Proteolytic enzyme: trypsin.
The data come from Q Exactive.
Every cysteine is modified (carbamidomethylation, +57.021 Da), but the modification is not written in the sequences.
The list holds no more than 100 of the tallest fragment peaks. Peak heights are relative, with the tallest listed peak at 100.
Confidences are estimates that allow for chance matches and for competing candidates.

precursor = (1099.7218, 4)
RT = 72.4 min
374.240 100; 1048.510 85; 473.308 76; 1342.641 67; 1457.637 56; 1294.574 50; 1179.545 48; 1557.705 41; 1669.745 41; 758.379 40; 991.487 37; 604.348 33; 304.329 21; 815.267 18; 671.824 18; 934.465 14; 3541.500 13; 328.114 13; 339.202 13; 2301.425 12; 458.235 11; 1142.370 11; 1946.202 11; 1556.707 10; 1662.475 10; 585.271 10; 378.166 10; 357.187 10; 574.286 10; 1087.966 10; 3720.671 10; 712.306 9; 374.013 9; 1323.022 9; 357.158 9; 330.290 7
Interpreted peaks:
DPD internal 328.114
CPV internal 357.158
b3 357.187
y3 374.240
VYD internal 378.166
b4 458.235
y4 473.308
PVVYD internal 574.286
PICVD internal 585.271
y5 604.348
b12++ 671.824
b7 758.379
y8 934.465
y9 991.487
y10 1048.510
y11 1179.545
y12 1294.574
b12 1342.641
y13 1457.637
y14 1556.707
b15 1669.745
Top candidate: RAETGKDPICVDPDDPNEEDDDCPVVYDMGGNSEMVLNK
Probability: 0.90
Formula: C179H279N49O72S4
Monoisotopic mass: 4394.8559 Da
Mass error: +0.5 ppm
Share of listed intensity explained: 79%
Bond coverage: 15 of 38
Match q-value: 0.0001
Precursor neutral mass: 4394.858 Da
Stretches of unproven order: R1-E3, G5-D7, P8-D12, P13-D15, P16-V25, N32-E34, L37-K39